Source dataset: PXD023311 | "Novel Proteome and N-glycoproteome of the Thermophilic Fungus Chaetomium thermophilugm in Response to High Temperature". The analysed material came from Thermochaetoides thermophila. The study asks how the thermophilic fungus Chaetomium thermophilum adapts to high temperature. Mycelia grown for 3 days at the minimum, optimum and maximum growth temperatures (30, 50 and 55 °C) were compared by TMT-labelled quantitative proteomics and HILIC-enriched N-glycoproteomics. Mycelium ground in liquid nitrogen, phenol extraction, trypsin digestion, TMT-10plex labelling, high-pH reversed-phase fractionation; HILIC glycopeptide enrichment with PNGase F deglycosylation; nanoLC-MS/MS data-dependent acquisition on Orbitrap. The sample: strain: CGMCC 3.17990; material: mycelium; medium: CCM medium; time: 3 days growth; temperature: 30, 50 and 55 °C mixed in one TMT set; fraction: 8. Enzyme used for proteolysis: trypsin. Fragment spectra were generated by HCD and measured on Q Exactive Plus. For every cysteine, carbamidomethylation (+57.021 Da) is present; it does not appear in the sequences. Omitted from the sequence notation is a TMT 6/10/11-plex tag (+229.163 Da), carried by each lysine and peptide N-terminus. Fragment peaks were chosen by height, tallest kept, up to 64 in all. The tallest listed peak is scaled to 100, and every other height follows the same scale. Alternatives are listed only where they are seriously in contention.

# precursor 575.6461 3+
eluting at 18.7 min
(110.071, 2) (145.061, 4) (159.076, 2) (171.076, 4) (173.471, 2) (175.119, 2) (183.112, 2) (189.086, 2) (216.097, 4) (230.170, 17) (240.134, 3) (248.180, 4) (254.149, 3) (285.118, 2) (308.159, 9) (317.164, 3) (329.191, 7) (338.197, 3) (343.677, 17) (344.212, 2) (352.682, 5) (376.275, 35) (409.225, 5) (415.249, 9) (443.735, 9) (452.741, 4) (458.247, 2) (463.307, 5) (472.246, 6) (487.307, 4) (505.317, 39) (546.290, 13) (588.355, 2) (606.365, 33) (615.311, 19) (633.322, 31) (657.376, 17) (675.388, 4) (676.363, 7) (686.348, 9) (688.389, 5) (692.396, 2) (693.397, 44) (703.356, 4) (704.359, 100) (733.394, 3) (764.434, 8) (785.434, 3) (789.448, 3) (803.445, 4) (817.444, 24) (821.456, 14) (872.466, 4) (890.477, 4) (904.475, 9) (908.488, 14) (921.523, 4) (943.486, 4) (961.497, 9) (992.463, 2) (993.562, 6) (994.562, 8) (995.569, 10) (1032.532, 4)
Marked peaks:
376.28,y1 +K
505.32,y2 +E
606.37,y3 +T
693.40,y4 +S
764.43,y5 +A
821.46,y6 +G
908.49,y7 +S
344.21,b1 +N
415.25,b2 +A
546.29,b3 +M
633.32,b4 +S
704.36,b5 +A
817.44,b6 +L
904.48,b7 +S
961.50,b8 +G
1032.53,b9 +A
487.31,y2-18
588.36,y3-18
675.39,y4-18
338.20,y4-18^2+
803.45,y6-18
890.48,y7-18
615.31,b4-18
686.35,b5-18
943.49,b8-18
676.36,a5
789.45,a6
145.06,int SG
159.08,int SA
171.08,int ST-18
189.09,int ST
216.10,int SGA
230.17,cleaved tag
Assignment: NAMSALSGASTEK, probability 99%
Chemical formula: C66[13C]8H127N17[15N]2O25S
Theoretical neutral mass: 1723.9180 Da
Explained intensity: 75%
Backbone bonds with an ion: 12 of 12
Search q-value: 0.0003
Protein match: Nascent polypeptide-associated complex subunit alpha-like UBA domain-containing protein (CTHT_0058830, G0SCY6)
Protein positions: 64-76
Taxon: Chaetomium thermophilum
Observed mass: 1723.916 Da
Residues whose order the peaks leave open: none